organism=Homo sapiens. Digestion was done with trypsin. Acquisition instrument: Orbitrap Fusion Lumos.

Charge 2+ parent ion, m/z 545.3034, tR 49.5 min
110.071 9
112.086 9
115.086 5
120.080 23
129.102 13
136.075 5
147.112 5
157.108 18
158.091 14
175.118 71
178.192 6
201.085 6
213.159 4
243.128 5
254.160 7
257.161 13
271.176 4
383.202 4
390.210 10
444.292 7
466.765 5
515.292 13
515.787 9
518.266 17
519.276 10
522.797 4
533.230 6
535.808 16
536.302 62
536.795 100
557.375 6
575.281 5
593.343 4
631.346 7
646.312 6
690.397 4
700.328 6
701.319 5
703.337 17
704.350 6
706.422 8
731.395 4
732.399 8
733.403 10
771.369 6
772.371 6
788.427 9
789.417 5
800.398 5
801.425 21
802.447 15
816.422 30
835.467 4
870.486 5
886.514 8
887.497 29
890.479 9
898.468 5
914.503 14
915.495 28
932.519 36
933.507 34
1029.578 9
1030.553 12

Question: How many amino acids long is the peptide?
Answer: A total of 9 residues.

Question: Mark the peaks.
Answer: 112.086 = Imm-R-NH3, 157.108 = y1-H2O, 158.091 = y1-NH3, 175.118 = y1, 213.159 = int(LV), 257.161 = y2-NH3, 444.292 = y4, 533.230 = b4, 536.302 = prec-H2O²⁺, 536.795 = prec-NH3²⁺, 557.375 = y5, 646.312 = b5, 703.337 = b6, 788.427 = a7, 802.447 = y7, 816.422 = b7, 887.497 = a8, 898.468 = b8-NH3, 915.495 = b8, 933.507 = y8

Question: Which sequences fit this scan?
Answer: RMNMIGLVR (confidence 0.99)

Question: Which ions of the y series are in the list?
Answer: y1, y4, y5, y7 and y8.

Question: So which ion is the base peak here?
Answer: At m/z 536.795: prec-NH3²⁺, corresponding to the whole peptide after loss of ammonia.